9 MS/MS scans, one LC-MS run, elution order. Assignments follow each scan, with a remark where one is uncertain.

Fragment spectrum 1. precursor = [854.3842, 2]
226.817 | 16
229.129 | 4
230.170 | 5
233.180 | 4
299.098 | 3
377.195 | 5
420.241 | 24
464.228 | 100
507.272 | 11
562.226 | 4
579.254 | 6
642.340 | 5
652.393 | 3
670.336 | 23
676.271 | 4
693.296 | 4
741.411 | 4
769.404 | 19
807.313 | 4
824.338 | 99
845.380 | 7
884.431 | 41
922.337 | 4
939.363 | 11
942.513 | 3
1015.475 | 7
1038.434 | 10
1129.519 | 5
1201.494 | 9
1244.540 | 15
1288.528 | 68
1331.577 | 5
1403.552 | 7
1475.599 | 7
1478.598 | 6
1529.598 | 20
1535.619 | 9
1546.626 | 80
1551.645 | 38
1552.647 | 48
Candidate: (+304.21)-DSYVDMNDSMAR 99%
Chemical formula: C63[13C]7H111N17[15N]2O26S2 | Matched intensity: 66% | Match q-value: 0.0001
Annotation:
229.129 → y2-NH3
377.195 → y3
420.241 → b1
464.228 → y4
507.272 → b2
562.226 → y5-NH3
579.254 → y5
642.340 → a3
670.336 → b3
676.271 → y6-NH3
693.296 → y6
741.411 → a4
769.404 → b4
807.313 → y7-NH3
824.338 → y7
845.380 → prec-H2O++
884.431 → b5
922.337 → y8-NH3
939.363 → y8
1015.475 → b6
1038.434 → y9
1129.519 → b7
1201.494 → y10
1244.540 → b8
1288.528 → y11
1331.577 → b9

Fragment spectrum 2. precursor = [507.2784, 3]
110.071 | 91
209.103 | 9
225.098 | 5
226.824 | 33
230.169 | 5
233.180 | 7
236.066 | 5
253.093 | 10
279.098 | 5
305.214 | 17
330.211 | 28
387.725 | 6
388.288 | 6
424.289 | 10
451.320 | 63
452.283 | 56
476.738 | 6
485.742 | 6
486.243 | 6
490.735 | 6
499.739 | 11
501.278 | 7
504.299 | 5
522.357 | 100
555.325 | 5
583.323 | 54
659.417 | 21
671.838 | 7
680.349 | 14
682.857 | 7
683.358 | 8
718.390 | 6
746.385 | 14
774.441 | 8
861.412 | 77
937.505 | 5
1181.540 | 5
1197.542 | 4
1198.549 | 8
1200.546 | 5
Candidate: (+304.21)-FMYDHAK(+304.21) 99%
Chemical formula: C58[13C]14H108N12[15N]4O17S | Matched intensity: 82% | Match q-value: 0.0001
Annotation:
110.071 → imm H
209.103 → internal HA
225.098 → internal DH-CO
253.093 → internal DH
279.098 → internal YD
305.214 → intact tag
330.211 → y3++
387.725 → y4++
424.289 → a1
451.320 → y1
452.283 → b1
490.735 → b5-H2O++
499.739 → b5++
501.278 → prec-H2O+++
522.357 → y2
555.325 → a2
583.323 → b2
659.417 → y3
718.390 → a3
746.385 → b3
774.441 → y4
861.412 → b4
937.505 → y5

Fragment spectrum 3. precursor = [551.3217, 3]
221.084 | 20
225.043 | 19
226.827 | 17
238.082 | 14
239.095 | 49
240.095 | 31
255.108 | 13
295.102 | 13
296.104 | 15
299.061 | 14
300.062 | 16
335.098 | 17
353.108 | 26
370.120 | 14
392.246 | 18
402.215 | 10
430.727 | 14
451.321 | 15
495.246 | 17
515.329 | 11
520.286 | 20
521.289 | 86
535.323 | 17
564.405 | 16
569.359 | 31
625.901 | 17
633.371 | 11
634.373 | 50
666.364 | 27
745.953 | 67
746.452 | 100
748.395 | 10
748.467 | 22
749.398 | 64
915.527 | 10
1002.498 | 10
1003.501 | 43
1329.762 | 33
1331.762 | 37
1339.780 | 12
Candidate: (+304.21)-VMMHGEVLK(+304.21) 90%
Chemical formula: C61[13C]14H128N14[15N]4O18S2 | Matched intensity: 11% | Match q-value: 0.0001
Annotation:
402.215 → b4++
430.727 → b5++
451.321 → y1
495.246 → b6++
535.323 → b2
564.405 → y2
666.364 → b3

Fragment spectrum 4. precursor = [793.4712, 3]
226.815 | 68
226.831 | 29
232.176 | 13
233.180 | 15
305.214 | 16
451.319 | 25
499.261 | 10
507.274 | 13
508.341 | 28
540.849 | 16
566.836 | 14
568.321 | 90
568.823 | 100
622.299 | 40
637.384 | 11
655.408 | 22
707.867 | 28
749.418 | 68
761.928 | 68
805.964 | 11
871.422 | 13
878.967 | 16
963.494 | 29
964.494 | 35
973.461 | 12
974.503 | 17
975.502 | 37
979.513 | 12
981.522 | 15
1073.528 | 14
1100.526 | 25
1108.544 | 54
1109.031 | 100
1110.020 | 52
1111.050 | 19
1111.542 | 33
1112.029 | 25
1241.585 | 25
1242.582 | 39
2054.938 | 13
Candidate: (+304.21)-HEK(+304.21)EIHDILFGK(+304.21) 90%
Chemical formula: C91[13C]21H179N21[15N]6O28 | Matched intensity: 14% | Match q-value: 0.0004
Annotation:
305.214 → intact tag
451.319 → y1
508.341 → y2
566.836 → b4++
655.408 → y3
749.418 → b7++
805.964 → b8++
Another precursor seems to contribute: (+304.21)-SDDLLDYDIRNDEGK(+304.21) (3+), giving b2 507.274, b3 622.299, y3 637.384, b6 963.494, b8 1241.585

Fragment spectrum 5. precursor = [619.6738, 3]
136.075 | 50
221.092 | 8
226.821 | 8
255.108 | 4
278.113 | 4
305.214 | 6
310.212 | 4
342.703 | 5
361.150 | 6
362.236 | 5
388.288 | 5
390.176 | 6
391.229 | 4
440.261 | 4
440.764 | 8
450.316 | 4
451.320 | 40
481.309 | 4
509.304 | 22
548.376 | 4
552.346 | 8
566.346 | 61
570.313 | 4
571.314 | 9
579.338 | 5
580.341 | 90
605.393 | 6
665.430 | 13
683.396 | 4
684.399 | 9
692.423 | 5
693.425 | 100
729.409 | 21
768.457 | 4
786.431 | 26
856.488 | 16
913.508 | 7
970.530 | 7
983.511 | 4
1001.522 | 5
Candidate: (+304.21)-GFAIYGGTGYDK(+304.21) 99%
Chemical formula: C74[13C]14H131N15[15N]4O24 | Matched intensity: 82% | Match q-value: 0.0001
Annotation:
136.075 → imm Y
221.092 → internal YG
278.113 → internal YGG
305.214 → intact tag
362.236 → b1
451.320 → y1
481.309 → a2
509.304 → b2
552.346 → a3
566.346 → y2
580.341 → b3
665.430 → a4
693.425 → b4
729.409 → y3
786.431 → y4
856.488 → b5
913.508 → b6
970.530 → b7
983.511 → y7-H2O
1001.522 → y7

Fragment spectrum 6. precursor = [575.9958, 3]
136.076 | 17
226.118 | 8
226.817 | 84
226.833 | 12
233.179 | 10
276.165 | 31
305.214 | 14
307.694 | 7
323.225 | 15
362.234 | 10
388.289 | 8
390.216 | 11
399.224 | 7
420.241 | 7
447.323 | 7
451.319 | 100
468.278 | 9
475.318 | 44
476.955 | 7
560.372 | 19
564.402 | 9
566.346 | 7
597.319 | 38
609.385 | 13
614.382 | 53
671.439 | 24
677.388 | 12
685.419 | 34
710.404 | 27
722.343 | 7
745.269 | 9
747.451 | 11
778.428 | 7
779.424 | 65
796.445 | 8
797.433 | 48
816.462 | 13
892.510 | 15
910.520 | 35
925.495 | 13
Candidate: (+304.21)-YEISLMAYK(+304.21) 99%
Chemical formula: C68[13C]14H130N12[15N]4O21S | Matched intensity: 55% | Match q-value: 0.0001
Annotation:
136.076 → imm Y
305.214 → intact tag
307.694 → y2++
420.241 → y8+++
451.319 → y1
468.278 → b1
597.319 → b2
614.382 → y2
685.419 → y3
710.404 → b3
779.424 → b4-H2O
797.433 → b4
816.462 → y4
892.510 → b5-H2O
910.520 → b5

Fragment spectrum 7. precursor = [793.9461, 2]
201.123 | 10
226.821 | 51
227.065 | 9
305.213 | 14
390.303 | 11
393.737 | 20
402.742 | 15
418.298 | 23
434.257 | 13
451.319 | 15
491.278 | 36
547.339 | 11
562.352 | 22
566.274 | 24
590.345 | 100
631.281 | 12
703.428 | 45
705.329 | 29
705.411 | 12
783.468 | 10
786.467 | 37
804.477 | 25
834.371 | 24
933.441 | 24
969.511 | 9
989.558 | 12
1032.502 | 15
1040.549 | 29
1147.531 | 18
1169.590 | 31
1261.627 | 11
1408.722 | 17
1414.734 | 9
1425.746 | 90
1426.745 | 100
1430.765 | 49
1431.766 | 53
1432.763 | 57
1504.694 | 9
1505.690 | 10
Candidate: (+304.21)-IEASLGNFYLR 90%
Chemical formula: C67[13C]7H116N16[15N]2O20 | Matched intensity: 14% | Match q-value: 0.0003
Annotation:
305.213 → intact tag
390.303 → a1
418.298 → b1
547.339 → b2
705.411 → b4
969.511 → y8
989.558 → b7
1040.549 → y9
1169.590 → y10

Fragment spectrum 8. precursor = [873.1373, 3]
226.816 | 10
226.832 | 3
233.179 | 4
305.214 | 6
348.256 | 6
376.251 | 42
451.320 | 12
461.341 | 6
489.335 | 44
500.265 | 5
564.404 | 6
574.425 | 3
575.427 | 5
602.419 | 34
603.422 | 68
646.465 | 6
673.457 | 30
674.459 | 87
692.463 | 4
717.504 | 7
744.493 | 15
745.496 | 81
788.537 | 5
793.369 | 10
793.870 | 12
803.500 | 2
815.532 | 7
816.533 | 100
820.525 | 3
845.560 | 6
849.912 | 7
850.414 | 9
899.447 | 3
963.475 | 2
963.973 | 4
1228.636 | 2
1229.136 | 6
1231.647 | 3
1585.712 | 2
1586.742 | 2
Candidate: (+304.21)-YYRPDMYYELVQQIK(+304.21) 90%
Chemical formula: C110[13C]14H187N23[15N]4O32S | Matched intensity: 13% | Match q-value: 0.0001
Annotation:
305.214 → intact tag
451.320 → y1
500.265 → b5++
564.404 → y2
692.463 → y3
793.369 → b9++
793.870 → b9++ isotope
803.500 → y4-NH3
820.525 → y4
849.912 → b10++
850.414 → b10++ isotope
899.447 → b11++
963.475 → b12++
963.973 → b12++ isotope

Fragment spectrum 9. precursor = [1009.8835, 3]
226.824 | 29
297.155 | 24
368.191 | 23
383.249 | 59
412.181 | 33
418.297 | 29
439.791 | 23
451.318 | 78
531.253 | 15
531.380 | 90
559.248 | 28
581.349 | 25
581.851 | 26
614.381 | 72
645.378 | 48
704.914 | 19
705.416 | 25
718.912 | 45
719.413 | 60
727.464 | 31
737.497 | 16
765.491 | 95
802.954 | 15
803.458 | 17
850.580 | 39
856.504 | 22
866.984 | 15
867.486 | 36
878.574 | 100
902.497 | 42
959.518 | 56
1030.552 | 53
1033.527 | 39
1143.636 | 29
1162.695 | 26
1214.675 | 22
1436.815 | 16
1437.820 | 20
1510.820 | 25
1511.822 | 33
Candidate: (+304.21)-NSPELGMPYGFPALSPSELATLK(+304.21) 60%; alternatively another sequence or form 40%
Annotation:
451.318 → y1
581.851 → y8++
1033.527 → b7
1162.695 → y8

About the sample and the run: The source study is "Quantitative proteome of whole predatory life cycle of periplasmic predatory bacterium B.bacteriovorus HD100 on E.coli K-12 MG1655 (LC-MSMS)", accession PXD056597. Sample origin: Bdellovibrio bacteriovorus HD100. The sample: strain: HD100 and K-12 MG1655; material: cell pellet; genotype: wild type; medium: Ca/HEPES buffer. Peptides were produced with trypsin as the protease. The experiment used Orbitrap Fusion Lumos as its mass spectrometer.